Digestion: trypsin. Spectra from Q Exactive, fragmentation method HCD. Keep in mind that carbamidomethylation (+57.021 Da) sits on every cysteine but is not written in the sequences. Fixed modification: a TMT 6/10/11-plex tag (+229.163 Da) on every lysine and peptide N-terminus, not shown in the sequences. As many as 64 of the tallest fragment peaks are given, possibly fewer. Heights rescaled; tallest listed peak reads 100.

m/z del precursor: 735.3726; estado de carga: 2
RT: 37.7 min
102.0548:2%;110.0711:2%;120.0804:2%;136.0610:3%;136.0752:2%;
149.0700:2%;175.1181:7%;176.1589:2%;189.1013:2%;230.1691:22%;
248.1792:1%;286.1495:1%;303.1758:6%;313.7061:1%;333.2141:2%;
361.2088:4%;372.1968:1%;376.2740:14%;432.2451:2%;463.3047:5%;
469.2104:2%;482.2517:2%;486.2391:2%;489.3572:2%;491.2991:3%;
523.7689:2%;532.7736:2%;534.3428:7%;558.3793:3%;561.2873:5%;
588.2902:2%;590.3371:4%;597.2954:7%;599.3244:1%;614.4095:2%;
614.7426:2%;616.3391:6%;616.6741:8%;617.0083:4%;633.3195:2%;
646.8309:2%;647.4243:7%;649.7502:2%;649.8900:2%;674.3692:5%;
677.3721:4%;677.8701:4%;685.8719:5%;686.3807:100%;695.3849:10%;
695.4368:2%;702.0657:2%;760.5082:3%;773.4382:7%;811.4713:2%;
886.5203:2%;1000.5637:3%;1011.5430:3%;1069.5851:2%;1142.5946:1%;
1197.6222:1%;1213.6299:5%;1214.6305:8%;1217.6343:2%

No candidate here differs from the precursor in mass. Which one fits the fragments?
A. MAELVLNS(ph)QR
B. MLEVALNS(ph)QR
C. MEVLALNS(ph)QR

Choice A (MAELVLNS(ph)QR).

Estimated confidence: 0.99
Assigned peaks: [(175.1181, "y1"), (303.1758, "y2"), (361.2088, "b1"), (432.2451, "b2"), (561.2873, "b3"), (674.3692, "b4"), (773.4382, "b5"), (886.5203, "b6"), (1000.5637, "b7"), (286.1495, "y2-NH3"), (372.1968, "y3-H3PO4"), (486.2391, "y4-H3PO4"), (599.3244, "y5-H3PO4"), (811.4713, "y7-H3PO4"), (1011.5430, "y9-H3PO4"), (1069.5851, "b8-H3PO4"), (333.2141, "a1"), (686.3807, "precursor-H3PO4^2"), (102.0548, "immonium E"), (230.1691, "whole tag")]